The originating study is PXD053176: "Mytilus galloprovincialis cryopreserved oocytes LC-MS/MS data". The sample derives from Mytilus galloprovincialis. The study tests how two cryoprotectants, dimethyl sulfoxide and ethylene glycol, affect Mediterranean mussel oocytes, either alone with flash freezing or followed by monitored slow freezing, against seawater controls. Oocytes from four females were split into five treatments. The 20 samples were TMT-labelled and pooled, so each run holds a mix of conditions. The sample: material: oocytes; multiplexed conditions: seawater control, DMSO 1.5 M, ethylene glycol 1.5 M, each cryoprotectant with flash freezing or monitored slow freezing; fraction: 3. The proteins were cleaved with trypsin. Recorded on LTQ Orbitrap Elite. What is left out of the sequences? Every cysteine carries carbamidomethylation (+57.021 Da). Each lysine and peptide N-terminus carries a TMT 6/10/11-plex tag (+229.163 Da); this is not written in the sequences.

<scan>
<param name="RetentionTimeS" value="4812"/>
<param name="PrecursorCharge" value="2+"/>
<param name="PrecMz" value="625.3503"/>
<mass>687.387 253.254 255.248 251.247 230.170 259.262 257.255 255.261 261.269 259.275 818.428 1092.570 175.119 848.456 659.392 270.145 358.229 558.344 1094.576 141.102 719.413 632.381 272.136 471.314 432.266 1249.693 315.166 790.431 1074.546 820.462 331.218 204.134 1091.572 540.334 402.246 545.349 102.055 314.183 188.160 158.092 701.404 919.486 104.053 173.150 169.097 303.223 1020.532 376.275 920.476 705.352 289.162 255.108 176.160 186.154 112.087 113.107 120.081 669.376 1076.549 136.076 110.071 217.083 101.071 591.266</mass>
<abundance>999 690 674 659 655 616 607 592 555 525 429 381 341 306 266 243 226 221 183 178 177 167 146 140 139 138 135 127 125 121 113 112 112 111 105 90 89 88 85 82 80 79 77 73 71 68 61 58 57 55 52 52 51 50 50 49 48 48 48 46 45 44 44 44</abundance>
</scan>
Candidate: TTLSSELNR
Confidence: 99%
Alternative assignments: none
Molecular formula: C49[13C]4H93N14[15N]O19
Precursor mass error: -1.3 ppm
Bond coverage: 8 of 8
Measured neutral mass: 1248.686 Da
Fragment matches:
m/z 230.170: cleaved tag
m/z 175.119: y1
m/z 848.456: b6
m/z 719.413: b5
m/z 632.381: b4
m/z 272.136: y2-NH3
m/z 432.266: b2
m/z 1249.693: p
m/z 820.462: a6
m/z 331.218: b1
m/z 402.246: y3
m/z 545.349: b3
m/z 102.055: imm. E
m/z 158.092: y1-NH3
m/z 701.404: b5-H2O
m/z 919.486: y8
m/z 303.223: a1
m/z 705.352: y6
m/z 289.162: y2
m/z 112.087: imm. R-NH3